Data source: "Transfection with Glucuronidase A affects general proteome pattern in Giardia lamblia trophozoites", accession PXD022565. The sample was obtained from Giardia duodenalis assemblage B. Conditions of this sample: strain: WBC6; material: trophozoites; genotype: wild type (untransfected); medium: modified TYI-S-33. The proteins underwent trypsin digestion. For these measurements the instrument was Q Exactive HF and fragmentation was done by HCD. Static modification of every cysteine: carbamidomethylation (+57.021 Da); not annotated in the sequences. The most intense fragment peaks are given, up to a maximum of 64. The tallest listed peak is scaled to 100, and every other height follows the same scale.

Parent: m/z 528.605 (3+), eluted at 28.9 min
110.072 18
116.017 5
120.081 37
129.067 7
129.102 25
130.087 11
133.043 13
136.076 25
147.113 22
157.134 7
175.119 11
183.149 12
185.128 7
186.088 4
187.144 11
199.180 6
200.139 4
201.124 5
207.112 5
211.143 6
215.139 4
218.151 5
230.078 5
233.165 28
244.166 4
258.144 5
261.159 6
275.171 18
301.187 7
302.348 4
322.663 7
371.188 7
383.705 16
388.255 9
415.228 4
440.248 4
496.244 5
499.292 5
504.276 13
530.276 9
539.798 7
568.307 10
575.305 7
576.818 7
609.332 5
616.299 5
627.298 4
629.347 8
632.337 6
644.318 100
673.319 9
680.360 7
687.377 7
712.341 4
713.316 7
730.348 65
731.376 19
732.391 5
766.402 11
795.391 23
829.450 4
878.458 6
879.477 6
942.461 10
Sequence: MRLENPLGGSGGNGPK
Conf.: 0.99
Next best: none found
Modifications: none
Chemical formula: C65H110N22O22S
Explained intensity: 39%
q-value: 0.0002
Explained peaks:
110.072 18 ?
116.017 5 ?
120.081 37 ?
129.067 7 ?
129.102 25 y1-H2O
130.087 11 y1-NH3
133.043 13 ?
136.076 25 ?
147.113 22 y1
157.134 7 ?
175.119 11 ?
183.149 12 ?
185.128 7 ?
186.088 4 ?
187.144 11 ?
199.180 6 ?
200.139 4 ?
201.124 5 ?
207.112 5 ?
211.143 6 ?
215.139 4 ?
218.151 5 ?
230.078 5 ?
233.165 28 ?
244.166 4 y2
258.144 5 ?
261.159 6 ?
275.171 18 ?
301.187 7 y3
302.348 4 ?
322.663 7 b5++
371.188 7 b6++
383.705 16 ?
388.255 9 ?
415.228 4 y4
440.248 4 ?
496.244 5 ?
499.292 5 ?
504.276 13 ?
530.276 9 b4
539.798 7 ?
568.307 10 ?
575.305 7 ?
576.818 7 ?
609.332 5 ?
616.299 5 y7
627.298 4 b5-NH3
629.347 8 ?
632.337 6 ?
644.318 100 b5
673.319 9 y8
680.360 7 ?
687.377 7 ?
712.341 4 y9-H2O
713.316 7 y9-NH3
730.348 65 y9
731.376 19 ?
732.391 5 ?
766.402 11 ?
795.391 23 ?
829.450 4 ?
878.458 6 ?
879.477 6 ?
942.461 10 ?